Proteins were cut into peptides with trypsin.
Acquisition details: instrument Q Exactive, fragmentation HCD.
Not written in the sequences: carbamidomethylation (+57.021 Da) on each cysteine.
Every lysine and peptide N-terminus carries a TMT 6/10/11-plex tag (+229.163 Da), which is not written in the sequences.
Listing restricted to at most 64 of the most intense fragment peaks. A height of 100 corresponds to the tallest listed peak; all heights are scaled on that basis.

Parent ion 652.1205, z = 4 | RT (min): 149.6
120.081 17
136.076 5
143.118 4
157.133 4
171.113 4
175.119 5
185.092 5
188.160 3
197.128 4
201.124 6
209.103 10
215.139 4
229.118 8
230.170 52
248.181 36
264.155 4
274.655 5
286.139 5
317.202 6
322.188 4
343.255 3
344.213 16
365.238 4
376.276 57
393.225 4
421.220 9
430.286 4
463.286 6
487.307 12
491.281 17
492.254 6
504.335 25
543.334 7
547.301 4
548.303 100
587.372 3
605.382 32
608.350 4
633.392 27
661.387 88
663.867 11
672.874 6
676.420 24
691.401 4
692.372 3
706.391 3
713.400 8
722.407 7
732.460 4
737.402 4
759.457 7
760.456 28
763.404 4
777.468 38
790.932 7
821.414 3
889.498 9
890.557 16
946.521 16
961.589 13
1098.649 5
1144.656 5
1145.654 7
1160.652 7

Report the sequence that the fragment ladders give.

Precursor record: m/z 652.1205 | charge 4+ | neutral mass 2604.453 Da.

y series, C-terminal end first, starting from the mass of water plus a proton (19.018):
y1 376.276: +357.258 = K(+229.16)
y2 504.335: +128.059 = Q
y3 605.382: +101.047 = T
y4 676.420: +71.038 = A
y5 777.468: +101.048 = T
y6 890.557: +113.089 = L/I
y7 961.589: +71.032 = A
y8 1098.649: +137.060 = H
Gap from the last y ion to MH+: 1506.81 = residues left unassigned

b series (read from the N-terminus; start 1.007, a proton):
b1 344.213: +343.206 = N with the terminal +229.16
b2 491.281: +147.068 = F
b3 548.303: +57.022 = G
b4 661.387: +113.084 = L/I
b5 760.456: +99.069 = V
b6 889.498: +129.042 = E
b7 946.521: +57.023 = G

Across the two ladders, b 946.521 to the complement of y 1098.649: 561.30 = residues left unassigned

Combined: NFGLVEG<gap 561.30>HALTATQK. These steps give only the mass of each gap. Read L as L or I.

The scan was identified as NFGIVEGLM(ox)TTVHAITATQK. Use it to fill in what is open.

561.30 Da is LM(ox)TTV, whose residues add up to 561.283.
The peptide's calculated mass is 2604.435 Da.

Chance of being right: 90%
Fragment matches: y1 376.276; y2 504.335; y3 605.382; y4 676.420; y5 777.468; y6 890.557; y7 961.589; y8 1098.649; b1 344.213; b2 491.281; b3 548.303; b4 661.387; b5 760.456; b6 889.498; b7 946.521; y2-NH3 487.307; y3-H2O 587.372; y5-H2O 759.457; y11-H2O(2+) 691.401; a2 463.286; a4 633.392; a5 732.460; internal GI-CO 143.118; internal GI 171.113; internal IT-H2O 197.128; internal TV 201.124; internal HA 209.103; internal IT 215.139; internal VE 229.118; internal VEG 286.139; internal HAI 322.188; immonium F 120.081; cleaved tag 230.170